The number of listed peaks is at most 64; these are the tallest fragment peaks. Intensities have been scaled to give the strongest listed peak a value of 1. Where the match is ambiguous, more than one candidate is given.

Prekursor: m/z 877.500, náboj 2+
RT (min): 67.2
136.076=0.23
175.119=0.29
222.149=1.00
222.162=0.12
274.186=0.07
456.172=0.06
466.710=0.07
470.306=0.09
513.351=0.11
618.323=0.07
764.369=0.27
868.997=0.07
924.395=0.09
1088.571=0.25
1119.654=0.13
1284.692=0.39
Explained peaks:
y1: 175.12
y9: 1088.57
y11: 1284.69
b4: 470.31
b10: 1119.65
y5-NH3: 618.32
Imm-Y: 136.08
Sequences that fit:
#1 VLTRPVPDQLPTVYR 90%
Modified residues: none
Formula: C80H132N22O22
Intensity explained: 44%
Bonds covered: 4 of 14
From protein: Prohibitin (KK1_021756, A0A151TM81)
Order not fixed by the main ion series: V1-R4, P5-V6, P7-L10, P11-Y14

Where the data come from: Sample organism: Cajanus cajan. Sample conditions: material: leaf. Protease for the digest: trypsin. The peptides were measured on Q Exactive HF.